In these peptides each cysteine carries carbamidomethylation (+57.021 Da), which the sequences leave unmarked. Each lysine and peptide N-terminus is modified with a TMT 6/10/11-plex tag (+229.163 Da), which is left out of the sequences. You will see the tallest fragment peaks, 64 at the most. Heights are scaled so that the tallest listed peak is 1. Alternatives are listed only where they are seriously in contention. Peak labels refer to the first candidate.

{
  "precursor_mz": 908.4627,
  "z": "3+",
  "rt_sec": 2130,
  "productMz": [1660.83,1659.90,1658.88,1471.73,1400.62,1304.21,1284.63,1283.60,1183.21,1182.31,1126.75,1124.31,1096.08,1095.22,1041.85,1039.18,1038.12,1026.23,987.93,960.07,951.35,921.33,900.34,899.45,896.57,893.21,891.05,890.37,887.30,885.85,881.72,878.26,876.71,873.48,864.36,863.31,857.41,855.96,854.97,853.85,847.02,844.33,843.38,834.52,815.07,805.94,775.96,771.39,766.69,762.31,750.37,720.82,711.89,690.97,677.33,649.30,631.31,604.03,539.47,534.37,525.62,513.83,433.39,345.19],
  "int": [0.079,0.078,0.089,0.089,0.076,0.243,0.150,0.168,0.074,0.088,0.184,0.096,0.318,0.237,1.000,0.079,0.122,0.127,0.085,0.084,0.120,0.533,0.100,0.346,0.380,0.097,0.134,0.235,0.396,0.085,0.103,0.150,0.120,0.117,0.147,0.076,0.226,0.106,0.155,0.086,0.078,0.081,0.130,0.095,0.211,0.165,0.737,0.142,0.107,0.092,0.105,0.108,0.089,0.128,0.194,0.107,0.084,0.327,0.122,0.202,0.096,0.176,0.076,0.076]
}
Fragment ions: {"433.39": "y2", "534.37": "y3", "649.30": "y4", "750.37": "y5", "864.36": "y6", "951.35": "y7", "1182.31": "y10", "1283.60": "y11", "873.48": "y15 2+", "921.33": "b4", "539.47": "b6 2+", "604.03": "b7 2+", "720.82": "b9 2+", "771.39": "b10 2+", "843.38": "b12 2+", "887.30": "b13 2+", "987.93": "b15 2+", "1038.12": "b16 2+", "631.31": "y4-H2O", "762.31": "b10-H2O 2+", "805.94": "b11-H2O 2+", "815.07": "b11 2+ or y14-H2O 2+", "834.52": "b3 or b12-H2O 2+", "1095.22": "y9 or b17 2+", "1183.21": "y10 13C", "1284.63": "y11 13C"}
Peptide: KSCSGVEFSTSGSSNTDTGK
How sure: 99%
Not ruled out: none
Modifications: only the fixed ones
Calculated monoisotopic mass: 2722.3688 Da
Matched intensity: 39%
Cleavages seen: 13 of 19
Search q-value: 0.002
Protein: Non-selective voltage-gated ion channel VDAC2 (VDAC2, P45880)
Location: 45-64
Organism: Homo sapiens
Observed mass: 2722.366 Da
Peptide ends: one end was not made by the enzyme
Order not shown by the fragments: K1-S4, F8-S9, S11-G12, G19-K20

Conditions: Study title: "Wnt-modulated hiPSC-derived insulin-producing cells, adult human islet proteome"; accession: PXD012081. The sample derives from Homo sapiens. Protein cleavage by trypsin. The peptide ions were fragmented by CID; the mass spectrometer was Orbitrap Fusion. Fragment masses are of low resolution, good to about 0.5 m/z.